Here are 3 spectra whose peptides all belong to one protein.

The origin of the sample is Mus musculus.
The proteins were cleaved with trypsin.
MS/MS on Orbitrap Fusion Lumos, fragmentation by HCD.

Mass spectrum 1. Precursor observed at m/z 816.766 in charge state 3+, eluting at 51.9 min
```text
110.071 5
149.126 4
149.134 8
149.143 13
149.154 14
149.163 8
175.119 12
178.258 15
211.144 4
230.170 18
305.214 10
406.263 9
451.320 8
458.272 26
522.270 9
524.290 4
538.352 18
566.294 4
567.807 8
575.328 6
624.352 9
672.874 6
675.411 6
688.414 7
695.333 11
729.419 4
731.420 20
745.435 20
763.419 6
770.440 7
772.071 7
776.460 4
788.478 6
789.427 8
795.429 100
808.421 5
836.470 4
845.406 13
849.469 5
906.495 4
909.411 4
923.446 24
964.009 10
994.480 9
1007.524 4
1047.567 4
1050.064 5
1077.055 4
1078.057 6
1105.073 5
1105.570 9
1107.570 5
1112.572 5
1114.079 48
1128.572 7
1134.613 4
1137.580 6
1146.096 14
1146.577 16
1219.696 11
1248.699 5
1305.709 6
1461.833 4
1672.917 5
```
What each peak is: 175.119 [y_1 +R], 522.270 [y_4 +SLM(+15.99)], 909.411 [y_8], 763.419 [y_11++ +ALK(+304.21)], 406.263 [b_1 +(+304.21)-T], 566.294 [b_2 +C(+57.02)], 695.333 [b_3 +E], 808.421 [b_4 +I], 923.446 [b_5 +D], 994.480 [b_6 +A], 1107.570 [b_7 +L], 770.440 [b_8++ +K(+304.21)], 849.469 [b_10++ +GT], 906.495 [b_11++ +N], 964.009 [b_12++ +D], 1007.524 [b_13++ +S], 1137.580 [b_15++ +LM(+15.99)], 458.272 [y_4-CH4SO], 845.406 [y_8-CH4SO], 1461.833 [y_11-CH4SO], 731.420 [y_11-CH4SO++], 1128.572 [b_15-H2O++], 795.429 [parent-CH4SO+++], 305.214 [whole tag]
Candidates: {"(+304.21)-TC(+57.02)EIDALK(+304.21)GTNDSLM(+15.99)R": "99%"}

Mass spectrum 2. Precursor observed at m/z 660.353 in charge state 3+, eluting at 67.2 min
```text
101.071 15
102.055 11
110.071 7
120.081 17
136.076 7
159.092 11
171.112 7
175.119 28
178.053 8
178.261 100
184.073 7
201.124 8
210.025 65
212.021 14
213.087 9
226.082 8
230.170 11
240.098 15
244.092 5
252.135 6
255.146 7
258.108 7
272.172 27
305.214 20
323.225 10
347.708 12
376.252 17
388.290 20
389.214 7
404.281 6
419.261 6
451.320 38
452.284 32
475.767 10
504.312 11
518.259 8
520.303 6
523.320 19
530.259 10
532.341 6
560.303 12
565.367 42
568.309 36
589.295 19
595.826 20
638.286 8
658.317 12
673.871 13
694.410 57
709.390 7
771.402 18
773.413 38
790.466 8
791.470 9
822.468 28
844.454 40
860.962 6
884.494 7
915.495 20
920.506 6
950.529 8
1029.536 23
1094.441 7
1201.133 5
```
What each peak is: 175.119 [y_1 +R], 389.214 [y_3 +VN(+0.98)], 518.259 [y_4 +E], 589.295 [y_5 +A], 773.413 [y_7 +LA], 844.454 [y_8 +A], 915.495 [y_9 +A], 1029.536 [y_10 +N], 452.284 [b_1 +(+304.21)-F], 565.367 [b_2 +L], 694.410 [b_3 +E], 822.468 [b_4 +Q], 950.529 [b_5 +Q], 101.071 [immonium Q], 102.055 [immonium E], 120.081 [immonium F], 305.214 [whole tag]
Candidates: {"(+304.21)-FLEQQNAALAAEVN(+0.98)R": "90%"}

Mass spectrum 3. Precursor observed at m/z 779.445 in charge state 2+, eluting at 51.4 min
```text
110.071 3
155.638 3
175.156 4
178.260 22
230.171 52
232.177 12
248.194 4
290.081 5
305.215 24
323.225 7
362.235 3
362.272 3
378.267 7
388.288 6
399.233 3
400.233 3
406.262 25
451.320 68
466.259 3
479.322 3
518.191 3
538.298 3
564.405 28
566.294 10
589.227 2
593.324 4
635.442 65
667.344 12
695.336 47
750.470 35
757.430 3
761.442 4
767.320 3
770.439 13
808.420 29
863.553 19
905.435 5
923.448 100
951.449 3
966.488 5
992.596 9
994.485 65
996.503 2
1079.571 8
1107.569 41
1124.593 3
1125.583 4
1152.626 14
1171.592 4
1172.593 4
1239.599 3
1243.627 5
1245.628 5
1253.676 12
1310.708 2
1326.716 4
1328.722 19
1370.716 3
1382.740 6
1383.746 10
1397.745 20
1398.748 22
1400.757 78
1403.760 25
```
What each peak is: 451.320 [y_1 +K(+304.21)], 564.405 [y_2 +L], 635.442 [y_3 +A], 750.470 [y_4 +D], 863.553 [y_5 +I], 992.596 [y_6 +E], 1152.626 [y_7 +C(+57.02)], 406.262 [b_1 +(+304.21)-T], 566.294 [b_2 +C(+57.02)], 695.336 [b_3 +E], 808.420 [b_4 +I], 923.448 [b_5 +D], 994.485 [b_6 +A], 1107.569 [b_7 +L], 905.435 [b_5-H2O], 378.267 [a_1], 538.298 [a_2], 667.344 [a_3], 966.488 [a_6], 1079.571 [a_7], 770.439 [parent-H2O++], 290.081 [internal C(+57.02)E], 518.191 [internal C(+57.02)EID], 305.215 [whole tag]
Candidates: {"(+304.21)-TC(+57.02)EIDALK(+304.21)": "99%"}

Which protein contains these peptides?
Desmin (Des, P31001).

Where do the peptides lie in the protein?
FLEQQNAALAAEVNR (127-141), TCEIDALK (331-338), TCEIDALKGTNDSLMR (331-346).

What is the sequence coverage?
Sequence coverage: 31/469 residues, 7%.